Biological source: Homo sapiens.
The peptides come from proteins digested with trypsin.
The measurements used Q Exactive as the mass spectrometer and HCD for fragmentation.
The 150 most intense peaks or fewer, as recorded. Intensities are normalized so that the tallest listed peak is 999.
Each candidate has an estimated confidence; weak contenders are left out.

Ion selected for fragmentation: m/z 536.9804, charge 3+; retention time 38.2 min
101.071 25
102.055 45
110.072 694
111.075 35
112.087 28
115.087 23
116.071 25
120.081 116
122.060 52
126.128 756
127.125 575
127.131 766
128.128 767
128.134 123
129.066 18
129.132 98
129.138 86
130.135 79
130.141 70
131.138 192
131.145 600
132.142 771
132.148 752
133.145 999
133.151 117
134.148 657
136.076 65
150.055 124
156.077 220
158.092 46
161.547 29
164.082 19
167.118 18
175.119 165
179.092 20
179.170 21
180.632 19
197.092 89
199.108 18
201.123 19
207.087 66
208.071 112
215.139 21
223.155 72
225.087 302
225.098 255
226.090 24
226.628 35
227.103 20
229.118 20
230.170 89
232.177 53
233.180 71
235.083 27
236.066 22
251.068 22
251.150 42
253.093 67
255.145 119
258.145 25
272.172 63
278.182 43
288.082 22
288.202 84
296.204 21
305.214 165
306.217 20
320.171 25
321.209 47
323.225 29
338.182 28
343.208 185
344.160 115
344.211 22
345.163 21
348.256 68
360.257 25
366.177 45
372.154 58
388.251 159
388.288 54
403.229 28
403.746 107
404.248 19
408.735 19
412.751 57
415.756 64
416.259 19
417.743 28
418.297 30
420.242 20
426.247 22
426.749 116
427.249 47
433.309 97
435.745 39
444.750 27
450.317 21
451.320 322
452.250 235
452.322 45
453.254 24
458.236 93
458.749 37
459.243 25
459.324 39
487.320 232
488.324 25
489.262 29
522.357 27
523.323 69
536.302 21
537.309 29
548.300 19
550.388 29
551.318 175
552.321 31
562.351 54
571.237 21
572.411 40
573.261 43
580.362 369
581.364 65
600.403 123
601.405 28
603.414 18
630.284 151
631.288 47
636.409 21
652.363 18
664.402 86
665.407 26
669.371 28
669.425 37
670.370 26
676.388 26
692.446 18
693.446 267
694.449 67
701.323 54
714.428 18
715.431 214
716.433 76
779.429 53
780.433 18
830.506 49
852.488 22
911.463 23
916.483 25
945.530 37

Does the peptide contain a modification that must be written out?
Yes: a TMTpro tag on the N-terminus, oxidation on M1, deamidation on N4 and a TMTpro tag on K8.

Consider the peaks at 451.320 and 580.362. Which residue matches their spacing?
The gap comes to 129.042. The residue that fits is glutamate (E), residue mass 129.043.

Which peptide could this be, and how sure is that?
[TMTpro]-M[Oxidation]VIN[Deamidated]HLEK[TMTpro] [very strong]

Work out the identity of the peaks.
tag reporter = 133.145, tag reporter = 132.142, tag reporter = 128.128, tag reporter = 127.131, tag reporter = 126.128, tag reporter = 132.148, Imm-H = 110.072, tag reporter = 134.148, tag reporter = 131.145, tag reporter = 127.125, y2 = 580.362, y1 = 451.320, y3 = 693.446, b1 = 452.250, b2-CH4SO = 487.320, b4-CH4SO = 715.431, tag reporter = 131.138, b2 = 551.318, whole tag = 305.214, tag reporter = 128.134, b3-CH4SO = 600.403, tag reporter = 133.151, tag reporter = 129.132, y1-H2O = 433.309, tag reporter = 129.138, b3 = 664.402, tag reporter = 130.135, b4-CH4SO isotope = 716.433, tag reporter = 130.141, a2 = 523.323, y3 isotope = 694.449, y2 isotope = 581.364, y4++ = 415.756, y2-H2O = 562.351, b4 = 779.429, y4 = 830.506, internal-IN[Deamidated]H = 366.177, y1 isotope = 452.322, Imm-E = 102.055, y5 = 945.530, b5++ = 458.749, Imm-H isotope = 111.075, b2 isotope = 552.321, b3-CH4SO isotope = 601.405, b3 isotope = 665.407, b2-CH4SO isotope = 488.324, b5 = 916.483, b1 isotope = 453.254, b5-CH4SO = 852.488, a3 = 636.409, whole tag isotope = 306.217, y4++ isotope = 416.259, b4 isotope = 780.433

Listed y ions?
y1, y2, y3, y4 and y5.

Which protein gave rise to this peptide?
T-complex protein 1 subunit theta (CCT8, P50990), residues 55 to 62.